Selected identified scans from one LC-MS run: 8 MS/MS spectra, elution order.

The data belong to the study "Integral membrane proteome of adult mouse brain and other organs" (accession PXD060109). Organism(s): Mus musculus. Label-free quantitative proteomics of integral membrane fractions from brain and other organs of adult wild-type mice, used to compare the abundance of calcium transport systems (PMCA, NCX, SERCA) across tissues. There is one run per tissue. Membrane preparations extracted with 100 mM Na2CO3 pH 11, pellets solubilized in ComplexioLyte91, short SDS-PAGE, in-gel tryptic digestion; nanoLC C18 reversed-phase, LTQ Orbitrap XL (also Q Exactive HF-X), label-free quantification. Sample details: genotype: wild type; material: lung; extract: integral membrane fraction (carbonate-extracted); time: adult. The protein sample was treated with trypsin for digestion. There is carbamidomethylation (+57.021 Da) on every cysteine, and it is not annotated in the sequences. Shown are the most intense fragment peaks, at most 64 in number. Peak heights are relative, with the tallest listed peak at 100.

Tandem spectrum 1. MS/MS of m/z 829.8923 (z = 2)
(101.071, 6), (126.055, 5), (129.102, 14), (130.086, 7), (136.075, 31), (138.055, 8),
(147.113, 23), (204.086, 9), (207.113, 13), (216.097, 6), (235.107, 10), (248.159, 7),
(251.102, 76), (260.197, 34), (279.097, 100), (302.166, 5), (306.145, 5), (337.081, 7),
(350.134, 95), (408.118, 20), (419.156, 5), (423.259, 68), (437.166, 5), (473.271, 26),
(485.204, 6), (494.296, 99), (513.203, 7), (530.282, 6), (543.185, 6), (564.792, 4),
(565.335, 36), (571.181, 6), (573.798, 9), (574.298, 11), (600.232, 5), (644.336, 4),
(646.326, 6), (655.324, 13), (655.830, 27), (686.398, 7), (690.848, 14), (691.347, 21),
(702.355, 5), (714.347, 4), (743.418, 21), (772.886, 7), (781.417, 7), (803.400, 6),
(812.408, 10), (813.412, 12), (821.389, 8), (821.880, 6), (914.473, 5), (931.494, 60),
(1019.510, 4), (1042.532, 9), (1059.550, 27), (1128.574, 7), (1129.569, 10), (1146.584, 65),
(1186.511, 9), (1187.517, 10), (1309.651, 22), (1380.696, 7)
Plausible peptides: {"DYAYSQTSGGRPGATK": "confident, 99%"}
Chemical formula: C70H107N21O26; Backbone bonds with an ion: 10 of 15; Protein: Integrin alpha-2 (Itga2, Q62469); Location: 258-273; Observed mass: 1657.770 Da
What each peak is: {"y1 +K": 147.11, "y2 +T": 248.16, "y5 +PGA": 473.27, "y7 +GR": 686.40, "y8 +G": 743.42, "y10 +TS": 931.49, "y11 +Q": 1059.55, "y11^2+": 530.28, "y12 +S": 1146.58, "y12^2+": 573.80, "y13 +Y": 1309.65, "y13^2+": 655.32, "y14 +A": 1380.70, "y14^2+": 690.85, "b2 +DY": 279.10, "b3 +A": 350.13, "b4 +Y": 513.20, "b5 +S": 600.23, "b11": 1186.51, "y1-H2O": 129.10, "y1-NH3": 130.09, "y3-NH3": 302.17, "y9-NH3": 813.41, "y10-NH3": 914.47, "y11-NH3": 1042.53, "y12-H2O": 1128.57, "y12-NH3": 1129.57, "y12-H2O^2+": 564.79, "y13-H2O^2+": 646.33, "a2": 251.10, "a4": 485.20, "precursor-NH3^2+": 821.39, "int YA-CO": 207.11, "int SQ": 216.10, "int YA": 235.11, "immonium Q": 101.07, "immonium Y": 136.08, "y12^2+ M+1": 574.30, "y14^2+ M+1": 691.35, "b11 M+1": 1187.52}

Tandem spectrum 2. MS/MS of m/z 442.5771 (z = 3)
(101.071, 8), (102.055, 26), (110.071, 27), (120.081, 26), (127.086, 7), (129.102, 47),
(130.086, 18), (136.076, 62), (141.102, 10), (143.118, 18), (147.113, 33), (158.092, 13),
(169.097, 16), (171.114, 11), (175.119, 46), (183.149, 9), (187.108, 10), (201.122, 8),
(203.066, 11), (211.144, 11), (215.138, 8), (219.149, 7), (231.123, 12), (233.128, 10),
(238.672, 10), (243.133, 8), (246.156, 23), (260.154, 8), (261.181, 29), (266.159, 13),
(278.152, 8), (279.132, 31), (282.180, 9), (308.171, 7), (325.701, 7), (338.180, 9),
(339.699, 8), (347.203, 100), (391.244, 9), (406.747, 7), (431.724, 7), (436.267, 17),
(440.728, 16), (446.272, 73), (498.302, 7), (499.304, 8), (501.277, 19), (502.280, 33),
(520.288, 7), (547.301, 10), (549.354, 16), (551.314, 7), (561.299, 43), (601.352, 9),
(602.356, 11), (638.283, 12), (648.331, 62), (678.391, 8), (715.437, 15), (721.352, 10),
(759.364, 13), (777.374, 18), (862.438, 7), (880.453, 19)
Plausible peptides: {"KHGLLESDVTAR": "confident, 99%"}
Chemical formula: C56H96N18O19; Backbone bonds with an ion: 10 of 11; Protein: Spectrin alpha chain, erythrocytic 1 (Spta1, P08032); Location: 726-737; Observed mass: 1324.709 Da
What each peak is: {"y1 +R": 175.12, "y2 +A": 246.16, "y3 +T": 347.20, "y4 +V": 446.27, "y5 +D": 561.30, "y6 +S": 648.33, "y7 +E": 777.37, "y9^2+ +LL": 502.28, "b2 +KH": 266.16, "b4 +GL": 436.27, "b5 +L": 549.35, "b6 +E": 678.39, "b6^2+": 339.70, "b8 +SD": 880.45, "b8^2+": 440.73, "y1-NH3": 158.09, "y7-H2O": 759.36, "b8-H2O": 862.44, "b8-H2O^2+": 431.72, "int GL-CO": 143.12, "int GL": 171.11, "int VT": 201.12, "int SD": 203.07, "int LE-CO": 215.14, "int LE": 243.13, "int HGL": 308.17, "immonium E": 102.06, "immonium H": 110.07}

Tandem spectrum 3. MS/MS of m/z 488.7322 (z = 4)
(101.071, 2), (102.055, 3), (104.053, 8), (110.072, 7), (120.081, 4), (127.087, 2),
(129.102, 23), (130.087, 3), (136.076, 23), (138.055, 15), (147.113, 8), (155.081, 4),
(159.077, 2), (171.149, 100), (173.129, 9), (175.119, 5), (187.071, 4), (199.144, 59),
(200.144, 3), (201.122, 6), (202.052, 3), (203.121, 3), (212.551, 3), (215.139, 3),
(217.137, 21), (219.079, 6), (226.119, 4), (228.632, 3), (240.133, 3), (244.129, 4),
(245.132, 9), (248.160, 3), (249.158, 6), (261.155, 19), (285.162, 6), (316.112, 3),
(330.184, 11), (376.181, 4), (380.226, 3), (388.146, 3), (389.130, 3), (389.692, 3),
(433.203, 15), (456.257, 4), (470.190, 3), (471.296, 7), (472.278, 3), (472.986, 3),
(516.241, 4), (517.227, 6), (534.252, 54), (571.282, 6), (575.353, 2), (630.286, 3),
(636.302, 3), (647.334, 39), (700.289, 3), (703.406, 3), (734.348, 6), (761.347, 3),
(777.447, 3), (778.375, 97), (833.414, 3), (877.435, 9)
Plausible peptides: {"AM[Oxidation]ADEVTEKQVYDAHTK": "probable, 90%"}
Chemical formula: C82H130N22O31S; Backbone bonds with an ion: 7 of 16; Protein: Caveolin-1 (Cav1, P49817); Location: 31-47; Observed mass: 1950.900 Da
What each peak is: {"y1 +K": 147.11, "y2 +T": 248.16, "y4 +AH": 456.26, "y4^2+": 228.63, "y5 +D": 571.28, "y6 +Y": 734.35, "y7 +V": 833.41, "b2 +AM[Oxidation]": 219.08, "y1-H2O": 129.10, "y1-NH3": 130.09, "b2-CH4SO": 155.08, "b3-CH4SO": 226.12, "b5-CH4SO": 470.19, "immonium Q": 101.07, "immonium E": 102.06, "immonium M": 104.05, "immonium H": 110.07, "immonium Y": 136.08}

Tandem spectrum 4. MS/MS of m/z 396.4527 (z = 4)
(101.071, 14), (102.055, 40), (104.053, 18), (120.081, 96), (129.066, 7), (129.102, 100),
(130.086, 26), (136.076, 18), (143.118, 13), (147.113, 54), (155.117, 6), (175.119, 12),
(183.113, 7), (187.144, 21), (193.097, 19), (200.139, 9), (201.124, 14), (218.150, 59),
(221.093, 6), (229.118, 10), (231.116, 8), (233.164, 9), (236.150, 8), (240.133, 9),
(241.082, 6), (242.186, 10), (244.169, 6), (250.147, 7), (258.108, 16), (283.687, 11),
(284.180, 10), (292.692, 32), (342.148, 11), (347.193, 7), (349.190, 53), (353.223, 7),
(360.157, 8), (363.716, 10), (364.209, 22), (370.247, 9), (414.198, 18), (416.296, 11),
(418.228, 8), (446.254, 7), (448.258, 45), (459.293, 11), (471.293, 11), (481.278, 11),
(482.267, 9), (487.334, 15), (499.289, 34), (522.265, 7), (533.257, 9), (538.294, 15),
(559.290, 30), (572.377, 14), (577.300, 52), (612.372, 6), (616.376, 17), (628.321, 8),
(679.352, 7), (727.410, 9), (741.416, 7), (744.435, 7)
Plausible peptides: {"M[Oxidation]TKEDAFQEAIRK": "confident, 99%"}
Chemical formula: C67H111N19O23S; Backbone bonds with an ion: 6 of 12; Protein: Pulmonary surfactant-associated protein B (Sftpb, P50405); Location: 81-93; Observed mass: 1581.782 Da
What each peak is: {"y1 +K": 147.11, "y3 +IR": 416.30, "y4 +A": 487.33, "y4^2+": 244.17, "y5 +E": 616.38, "y6 +Q": 744.44, "y7^2+ +F": 446.25, "y1-H2O": 129.10, "y1-NH3": 130.09, "y3-NH3^2+": 200.14, "y6-NH3": 727.41, "y6-H2O^2+": 363.72, "y6-NH3^2+": 364.21, "b3-NH3": 360.16, "a2": 221.09, "a3": 349.19, "immonium Q": 101.07, "immonium E": 102.06, "immonium M": 104.05, "immonium F": 120.08}

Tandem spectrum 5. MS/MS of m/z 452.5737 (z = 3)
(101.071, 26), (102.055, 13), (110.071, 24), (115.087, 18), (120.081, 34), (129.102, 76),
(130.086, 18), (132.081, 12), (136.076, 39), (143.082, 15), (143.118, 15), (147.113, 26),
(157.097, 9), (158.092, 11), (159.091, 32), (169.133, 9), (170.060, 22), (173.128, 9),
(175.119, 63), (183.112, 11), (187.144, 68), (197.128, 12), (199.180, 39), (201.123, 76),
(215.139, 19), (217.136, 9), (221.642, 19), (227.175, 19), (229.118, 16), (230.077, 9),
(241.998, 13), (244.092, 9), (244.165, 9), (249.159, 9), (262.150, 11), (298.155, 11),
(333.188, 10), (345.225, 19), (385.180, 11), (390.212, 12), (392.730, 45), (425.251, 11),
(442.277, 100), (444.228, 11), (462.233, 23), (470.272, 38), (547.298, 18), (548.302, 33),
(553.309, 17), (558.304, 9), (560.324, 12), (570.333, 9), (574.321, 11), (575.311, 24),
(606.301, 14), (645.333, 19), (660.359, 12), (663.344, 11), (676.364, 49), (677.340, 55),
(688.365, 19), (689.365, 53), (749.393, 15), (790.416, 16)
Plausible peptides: {"WKEVQDQPGLR": "confident, 99%"}
Chemical formula: C60H94N18O18; Backbone bonds with an ion: 6 of 10; Protein: GDH/6PGL endoplasmic bifunctional protein (H6pd, Q8CFX1); Location: 425-435; Observed mass: 1354.699 Da
What each peak is: {"y1 +R": 175.12, "y3 +GL": 345.23, "y4 +P": 442.28, "y4^2+": 221.64, "y5 +Q": 570.33, "b2^2+ +WK": 158.09, "b3 +E": 444.23, "y4-NH3": 425.25, "y5-NH3": 553.31, "b2-NH3": 298.16, "b6-NH3^2+": 385.18, "immonium Q": 101.07, "immonium E": 102.06, "immonium W": 159.09}

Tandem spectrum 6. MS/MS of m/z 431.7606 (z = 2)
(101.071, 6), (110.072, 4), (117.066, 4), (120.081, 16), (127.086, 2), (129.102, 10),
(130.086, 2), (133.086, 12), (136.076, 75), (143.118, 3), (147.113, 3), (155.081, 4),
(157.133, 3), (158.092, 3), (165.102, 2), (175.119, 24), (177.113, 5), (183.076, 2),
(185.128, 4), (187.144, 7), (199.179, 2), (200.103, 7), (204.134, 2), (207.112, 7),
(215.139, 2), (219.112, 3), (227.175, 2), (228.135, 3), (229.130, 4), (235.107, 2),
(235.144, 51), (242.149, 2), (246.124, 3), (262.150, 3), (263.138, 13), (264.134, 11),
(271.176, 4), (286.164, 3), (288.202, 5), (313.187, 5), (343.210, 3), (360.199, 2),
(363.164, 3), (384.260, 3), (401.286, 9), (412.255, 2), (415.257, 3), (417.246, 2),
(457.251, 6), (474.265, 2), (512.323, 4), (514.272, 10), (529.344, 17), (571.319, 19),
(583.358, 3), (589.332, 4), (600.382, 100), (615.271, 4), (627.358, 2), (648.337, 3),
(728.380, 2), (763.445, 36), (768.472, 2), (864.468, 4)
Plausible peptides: {"VYAQILR": "confident, 99%"}
Chemical formula: C40H67N11O10; Backbone bonds with an ion: 6 of 6; Protein: Kell blood group glycoprotein homolog (Kel, Q9EQF2); Location: 223-229; Observed mass: 861.507 Da
What each peak is: {"y1 +R": 175.12, "y2 +L": 288.20, "y3 +I": 401.29, "y4 +Q": 529.34, "y5 +A": 600.38, "y6 +Y": 763.45, "b2 +VY": 263.14, "y1-NH3": 158.09, "y2-NH3": 271.18, "y3-NH3": 384.26, "y4-NH3": 512.32, "y5-NH3": 583.36, "a2": 235.14, "int IL-CO": 199.18, "int AQ": 200.10, "int YA-CO": 207.11, "int IL": 227.18, "int YA": 235.11, "int QI": 242.15, "int AQI": 313.19, "int YAQ": 363.16, "immonium Q": 101.07, "immonium Y": 136.08}
Likely interfering peptide: IAVQPGTLGPQGR (3+, m/z 431.91): b2 185.13, y3 360.20, b4 412.26, y4 457.25, y5 514.27, y6 627.36

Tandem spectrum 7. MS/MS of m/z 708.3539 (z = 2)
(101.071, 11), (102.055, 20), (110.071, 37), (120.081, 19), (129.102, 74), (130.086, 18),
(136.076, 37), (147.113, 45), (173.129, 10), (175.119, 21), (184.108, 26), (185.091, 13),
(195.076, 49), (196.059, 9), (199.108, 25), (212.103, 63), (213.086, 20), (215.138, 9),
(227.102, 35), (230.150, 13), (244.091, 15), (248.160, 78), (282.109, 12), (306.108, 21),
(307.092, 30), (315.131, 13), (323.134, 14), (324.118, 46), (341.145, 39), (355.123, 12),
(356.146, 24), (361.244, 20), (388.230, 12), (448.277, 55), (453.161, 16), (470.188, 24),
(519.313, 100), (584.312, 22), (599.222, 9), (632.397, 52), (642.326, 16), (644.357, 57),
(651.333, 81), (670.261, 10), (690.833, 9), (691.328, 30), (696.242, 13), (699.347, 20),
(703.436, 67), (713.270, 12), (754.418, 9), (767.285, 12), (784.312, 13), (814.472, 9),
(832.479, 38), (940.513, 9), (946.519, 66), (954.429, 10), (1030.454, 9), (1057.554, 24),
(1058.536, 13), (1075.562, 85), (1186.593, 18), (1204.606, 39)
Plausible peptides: {"NPEENEAIASITK": "confident, 99%"}
Chemical formula: C59H98N16O24; Backbone bonds with an ion: 12 of 12; Protein: Pulmonary surfactant-associated protein A (Sftpa1, P35242); Location: 167-179; Observed mass: 1414.693 Da
What each peak is: {"y1 +K": 147.11, "y2 +T": 248.16, "y3 +I": 361.24, "y4 +S": 448.28, "y5 +A": 519.31, "y6 +I": 632.40, "y7 +A": 703.44, "y8 +E": 832.48, "y9 +N": 946.52, "y10 +E": 1075.56, "y11 +E": 1204.61, "y12^2+ +P": 651.33, "b2 +NP": 212.10, "b3 +E": 341.15, "b4 +E": 470.19, "b6 +NE": 713.27, "b7 +A": 784.31, "y1-H2O": 129.10, "y1-NH3": 130.09, "y2-H2O": 230.15, "y8-H2O": 814.47, "y10-H2O": 1057.55, "y10-NH3": 1058.54, "y11-H2O": 1186.59, "y12-H2O^2+": 642.33, "b2-NH3": 195.08, "b3-H2O": 323.13, "b3-NH3": 324.12, "b4-NH3": 453.16, "b6-NH3": 696.24, "b7-NH3": 767.29, "a2": 184.11, "precursor-H2O^2+": 699.35, "int PE-CO": 199.11, "int IT": 215.14, "int PE": 227.10, "int EN": 244.09, "int NEA": 315.13, "int PEE": 356.15, "immonium E": 102.06}

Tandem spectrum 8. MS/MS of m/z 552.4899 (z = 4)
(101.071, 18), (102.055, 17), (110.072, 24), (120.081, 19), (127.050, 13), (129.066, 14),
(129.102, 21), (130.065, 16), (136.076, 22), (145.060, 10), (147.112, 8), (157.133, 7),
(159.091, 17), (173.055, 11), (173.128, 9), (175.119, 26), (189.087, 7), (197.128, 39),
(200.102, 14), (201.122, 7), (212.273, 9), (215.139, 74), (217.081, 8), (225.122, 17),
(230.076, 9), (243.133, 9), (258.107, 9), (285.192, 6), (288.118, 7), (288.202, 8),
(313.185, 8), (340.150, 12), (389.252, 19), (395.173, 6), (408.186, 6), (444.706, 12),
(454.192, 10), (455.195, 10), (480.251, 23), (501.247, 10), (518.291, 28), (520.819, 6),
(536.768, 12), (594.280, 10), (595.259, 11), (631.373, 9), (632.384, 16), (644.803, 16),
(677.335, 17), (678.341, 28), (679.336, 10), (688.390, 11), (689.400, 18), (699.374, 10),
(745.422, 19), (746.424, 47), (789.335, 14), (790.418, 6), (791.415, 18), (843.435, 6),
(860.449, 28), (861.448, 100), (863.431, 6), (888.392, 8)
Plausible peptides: {"GDQEWSSETDALVGHHQSHS": "probable, 90%"}
Chemical formula: C91H131N29O36; Backbone bonds with an ion: 8 of 19; Protein: Transmembrane protein 179B (Tmem179b, Q9CY24); Location: 200-219; Observed mass: 2205.930 Da
What each peak is: {"y5": 595.26, "y7 +GH": 789.34, "y7^2+": 395.17, "y8^2+ +V": 444.71, "y9^2+ +L": 501.25, "y10^2+ +A": 536.77, "y11^2+ +D": 594.28, "y12^2+ +T": 644.80, "b2 +GD": 173.06, "a2": 145.06, "immonium Q": 101.07, "immonium E": 102.06, "immonium H": 110.07, "immonium W": 159.09}
Likely interfering peptide: EIDGGLETLR (2+, m/z 551.79): y1 175.12, b2 243.13, y2 288.20, y3 389.25, y4 518.29, y5 631.37, y7 745.42, y8 860.45